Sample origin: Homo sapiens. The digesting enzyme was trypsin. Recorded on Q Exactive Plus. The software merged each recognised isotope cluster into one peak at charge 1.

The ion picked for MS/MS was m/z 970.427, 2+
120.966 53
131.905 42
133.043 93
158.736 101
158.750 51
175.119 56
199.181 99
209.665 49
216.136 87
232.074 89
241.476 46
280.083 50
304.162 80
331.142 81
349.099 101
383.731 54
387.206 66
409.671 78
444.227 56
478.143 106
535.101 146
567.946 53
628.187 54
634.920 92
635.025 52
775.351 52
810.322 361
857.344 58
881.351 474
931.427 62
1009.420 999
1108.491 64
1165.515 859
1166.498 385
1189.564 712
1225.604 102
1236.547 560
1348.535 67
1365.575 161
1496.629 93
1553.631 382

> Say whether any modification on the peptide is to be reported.
Yes, it carries carbamidomethylation on C3 and carbamidomethylation on C13.

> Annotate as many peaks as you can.
mz,ion
1009.420,y8+
1165.515,y10+
1236.547,y11+
881.351,y7+
810.322,y6+
1365.575,y12+
478.143,internal-C(cam)GME
349.099,internal-C(cam)GM
199.181,a2+
1496.629,y13+
133.043,C(cam) immonium
331.142,internal-LC(cam)G
304.162,y2+
387.206,b3+
1108.491,y9+
931.427,b9+
857.344,y15++
444.227,b4+
175.119,y1+
775.351,b7+

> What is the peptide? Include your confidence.
1. LLC(cam)GMEAGVQASC(cam)MQER (confidence 0.99)

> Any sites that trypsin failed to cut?
No.